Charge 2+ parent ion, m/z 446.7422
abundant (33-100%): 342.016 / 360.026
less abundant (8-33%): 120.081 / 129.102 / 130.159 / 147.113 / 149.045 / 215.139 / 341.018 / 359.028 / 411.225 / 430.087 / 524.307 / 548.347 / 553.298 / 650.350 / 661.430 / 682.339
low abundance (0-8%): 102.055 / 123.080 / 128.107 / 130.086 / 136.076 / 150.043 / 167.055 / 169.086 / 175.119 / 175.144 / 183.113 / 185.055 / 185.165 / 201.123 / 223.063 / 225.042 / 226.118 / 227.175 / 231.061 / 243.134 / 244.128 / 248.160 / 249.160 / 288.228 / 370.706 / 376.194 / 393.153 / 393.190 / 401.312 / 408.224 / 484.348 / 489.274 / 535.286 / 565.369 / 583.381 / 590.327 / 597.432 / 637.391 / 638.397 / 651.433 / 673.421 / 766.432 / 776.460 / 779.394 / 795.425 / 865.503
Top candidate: LELENFK
Confidence: 0.85
Close rivals: none close
Mods: none
Elemental formula: C41H65N9O13
Calculated mass: 891.4702 Da
Precursor mass error: -0.4 ppm
Matched intensity: 15%
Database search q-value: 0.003
Observed mass: 891.470 Da
Fragment ions:
147.113	y1+
408.224	y3+
650.350	y5+
779.394	y6+
243.134	b2+
129.102	y1-H2O+
130.086	y1-NH3+
215.139	a2+
102.055	immonium E
120.081	immonium F

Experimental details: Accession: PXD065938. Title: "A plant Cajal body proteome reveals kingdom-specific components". The sample was taken from Nicotiana benthamiana. Recorded for this sample: material: leaf nuclear fractions and isolated Cajal bodies; extract: fluorescence-activated sorted nuclei and particles, crosslink reversed; method: label-free, Orbitrap Exploris 480, top20 HCD; pooled peak list. The proteins had been digested by trypsin. Fragment m/z values are singly charged equivalents where a charge could be assigned, and as recorded otherwise.